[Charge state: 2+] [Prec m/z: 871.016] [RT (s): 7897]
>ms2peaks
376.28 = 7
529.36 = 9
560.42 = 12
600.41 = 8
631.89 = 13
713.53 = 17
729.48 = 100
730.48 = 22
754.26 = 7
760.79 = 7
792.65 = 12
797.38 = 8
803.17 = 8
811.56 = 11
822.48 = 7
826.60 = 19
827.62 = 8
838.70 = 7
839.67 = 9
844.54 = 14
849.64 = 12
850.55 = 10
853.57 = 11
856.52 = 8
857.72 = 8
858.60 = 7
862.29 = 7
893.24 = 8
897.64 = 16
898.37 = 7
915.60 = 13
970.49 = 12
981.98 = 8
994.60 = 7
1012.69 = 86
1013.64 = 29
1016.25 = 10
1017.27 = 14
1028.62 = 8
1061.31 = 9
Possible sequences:
- (+229.16)-GLEALLADPQQK(+229.16) - 99%
Calculated mass: 1740.0187 Da
Bond coverage: 7 of 11
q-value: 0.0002
Source protein: Nucleolar protein 11 (NOL11, Q9H8H0)
Species: Homo sapiens
Neutral mass: 1740.017 Da
Order taken from the database: G1-E3, P9-Q11
Ion assignments: 376.28 y1; 529.36 b3; 600.41 b4; 713.53 b5; 729.48 y4; 730.48 y4 13C; 826.60 b6; 827.62 b6 13C; 844.54 y5; 862.29 precursor-H2O(2+); 897.64 b7; 915.60 y6; 994.60 b8-H2O; 1012.69 b8; 1013.64 b8 13C; 1028.62 y7

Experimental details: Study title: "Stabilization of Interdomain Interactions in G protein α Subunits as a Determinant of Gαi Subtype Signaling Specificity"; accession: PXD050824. This sample is of Homo sapiens origin. Enzyme: trypsin. MS instrument: Orbitrap Fusion | fragmentation: CID. Expect fragment mass errors of up to 0.5 m/z.